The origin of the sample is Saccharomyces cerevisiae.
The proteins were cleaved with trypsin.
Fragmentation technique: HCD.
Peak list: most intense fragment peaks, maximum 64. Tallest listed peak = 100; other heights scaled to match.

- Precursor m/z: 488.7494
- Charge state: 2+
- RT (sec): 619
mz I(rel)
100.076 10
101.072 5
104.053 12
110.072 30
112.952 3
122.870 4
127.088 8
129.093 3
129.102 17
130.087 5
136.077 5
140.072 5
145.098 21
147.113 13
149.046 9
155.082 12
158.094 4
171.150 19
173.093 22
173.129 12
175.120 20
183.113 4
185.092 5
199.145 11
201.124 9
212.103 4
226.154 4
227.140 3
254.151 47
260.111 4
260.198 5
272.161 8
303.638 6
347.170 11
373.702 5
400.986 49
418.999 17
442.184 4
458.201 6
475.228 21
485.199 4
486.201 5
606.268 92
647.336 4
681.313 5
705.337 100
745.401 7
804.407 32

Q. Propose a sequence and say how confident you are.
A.
  ATVVMQGDR [99%]

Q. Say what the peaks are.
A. 101.072 [immonium Q] | 104.053 [immonium M] | 145.098 [a(2)] | 155.082 [b(2)-H2O] | 158.094 [y(1)-NH3] | 171.150 [internal VV-CO] | 173.093 [b(2)] | 173.129 [internal TV-CO] | 175.120 [y(1)] | 183.113 [internal TV-H2O] | 199.145 [internal VV] | 201.124 [internal TV] | 254.151 [b(3)-H2O] | 272.161 [b(3)] | 303.638 [y(5)++] | 347.170 [y(3)] | 458.201 [y(4)-NH3] | 475.228 [y(4)] | 606.268 [y(5)] | 705.337 [y(6)] | 804.407 [y(7)]

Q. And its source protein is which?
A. Mitochondrial-processing peptidase subunit alpha (MAS2, P11914), residues 442 to 450.